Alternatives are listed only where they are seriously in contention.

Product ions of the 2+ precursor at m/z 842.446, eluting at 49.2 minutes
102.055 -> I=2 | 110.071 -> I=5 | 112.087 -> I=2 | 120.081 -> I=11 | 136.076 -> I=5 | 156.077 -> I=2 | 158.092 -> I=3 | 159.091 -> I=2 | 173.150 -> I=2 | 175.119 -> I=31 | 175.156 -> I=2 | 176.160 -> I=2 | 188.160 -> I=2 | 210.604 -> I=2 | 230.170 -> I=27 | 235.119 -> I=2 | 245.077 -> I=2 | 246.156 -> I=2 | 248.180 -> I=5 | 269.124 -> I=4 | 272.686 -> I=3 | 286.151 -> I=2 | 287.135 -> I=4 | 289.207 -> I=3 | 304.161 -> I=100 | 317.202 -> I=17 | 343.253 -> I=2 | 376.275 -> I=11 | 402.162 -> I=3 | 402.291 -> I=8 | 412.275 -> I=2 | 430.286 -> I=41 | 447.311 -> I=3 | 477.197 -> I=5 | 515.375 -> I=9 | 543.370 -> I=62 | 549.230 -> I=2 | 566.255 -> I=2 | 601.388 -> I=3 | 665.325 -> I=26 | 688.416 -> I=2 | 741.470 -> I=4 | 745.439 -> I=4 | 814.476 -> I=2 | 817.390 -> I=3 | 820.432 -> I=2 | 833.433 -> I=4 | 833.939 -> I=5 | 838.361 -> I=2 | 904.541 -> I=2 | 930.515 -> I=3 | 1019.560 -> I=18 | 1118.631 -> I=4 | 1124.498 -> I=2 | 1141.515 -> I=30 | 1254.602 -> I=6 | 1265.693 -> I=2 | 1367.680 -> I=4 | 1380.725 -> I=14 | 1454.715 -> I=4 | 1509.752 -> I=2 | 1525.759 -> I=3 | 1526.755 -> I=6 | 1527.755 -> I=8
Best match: [+229.1629]-SLLPTYDVFDER (99%)
Monoisotopic mass: 1682.8718 Da
Share of listed intensity explained: 83%
Bond coverage: 10 of 11
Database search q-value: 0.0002
Protein match: Glutamine-dependent NAD(+) synthetase (nadE, A0A6P1ZIT3)
Residues: 114-125
Species: Oceanidesulfovibrio marinus
Stretches of unproven order: P4-T5
Matched peaks: 175.119 (y1) | 304.161 (y2) | 566.255 (y4) | 665.325 (y5) | 1141.515 (y9) | 1254.602 (y10) | 1367.680 (y11) | 317.202 (b1) | 430.286 (b2) | 543.370 (b3) | 741.470 (b5) | 904.541 (b6) | 1019.560 (b7) | 1118.631 (b8) | 1265.693 (b9) | 1380.725 (b10) | 158.092 (y1-NH3) | 286.151 (y2-H2O) | 287.135 (y2-NH3) | 402.162 (y3-NH3) | 549.230 (y4-NH3) | 1124.498 (y9-NH3) | 412.275 (b2-H2O) | 289.207 (a1) | 402.291 (a2) | 515.375 (a3) | 833.433 (precursor-H2O^2) | 245.077 (internal-DE) | 477.197 (internal-PTYD) | 102.055 (Imm-E) | 112.087 (Imm-R-NH3) | 120.081 (Imm-F) | 136.076 (Imm-Y) | 230.170 (tag ion) | 833.939 (precursor-H2O^2 13C)

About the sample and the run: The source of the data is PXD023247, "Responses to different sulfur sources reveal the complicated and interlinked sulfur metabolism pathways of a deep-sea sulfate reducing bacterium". This one is from Oceanidesulfovibrio marinus. The protein sample was treated with trypsin for digestion. The fragmentation method was HCD, and the measurements were made on Q Exactive Plus.